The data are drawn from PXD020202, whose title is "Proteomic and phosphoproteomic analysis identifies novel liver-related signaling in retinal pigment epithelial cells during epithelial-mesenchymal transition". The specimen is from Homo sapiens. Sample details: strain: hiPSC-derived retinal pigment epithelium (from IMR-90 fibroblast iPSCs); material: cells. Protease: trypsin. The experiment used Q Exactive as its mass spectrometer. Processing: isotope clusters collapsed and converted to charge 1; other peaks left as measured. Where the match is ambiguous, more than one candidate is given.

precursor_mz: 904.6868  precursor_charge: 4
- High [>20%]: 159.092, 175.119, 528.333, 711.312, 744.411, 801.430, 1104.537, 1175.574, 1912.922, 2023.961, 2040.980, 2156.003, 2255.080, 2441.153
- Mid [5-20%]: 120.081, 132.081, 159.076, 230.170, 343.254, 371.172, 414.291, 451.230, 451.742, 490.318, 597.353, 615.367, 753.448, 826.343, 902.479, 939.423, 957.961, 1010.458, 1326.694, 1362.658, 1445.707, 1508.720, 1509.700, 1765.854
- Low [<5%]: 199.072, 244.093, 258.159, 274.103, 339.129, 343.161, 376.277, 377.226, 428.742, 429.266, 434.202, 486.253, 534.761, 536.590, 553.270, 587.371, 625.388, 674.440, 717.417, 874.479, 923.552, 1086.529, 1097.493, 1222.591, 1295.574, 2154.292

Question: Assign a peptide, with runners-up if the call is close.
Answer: [TMT6plex]-LANSEGTSDAWVDQFTRPVNTSALDMEFER
Est. probability: 0.99
Also possible: none close

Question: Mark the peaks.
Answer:
120.081 → immonium F
159.076 → internal-GT
159.092 → immonium W
175.119 → y1
230.170 → intact tag
244.093 → internal-DQ
274.103 → internal-SEG
343.161 → internal-VDQ
343.254 → b1
414.291 → b2
434.202 → y3-NH3
451.230 → y3
528.333 → b3
587.371 → a4
597.353 → b4-H2O
615.367 → b4
711.312 → y5
744.411 → b5
801.430 → b6
826.343 → y6
874.479 → a7
902.479 → b7
939.423 → y7
1010.458 → y8
1086.529 → b9-H2O
1097.493 → y9
1104.537 → b9
1175.574 → b10
1765.854 → y15
1912.922 → y16
2023.961 → y17-NH3
2040.980 → y17
2156.003 → y18
2255.080 → y19
2441.153 → y20

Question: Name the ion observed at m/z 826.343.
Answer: For m/z 826.343, the assignment is y6: the last 6 residues (DMEFER), charge 1+.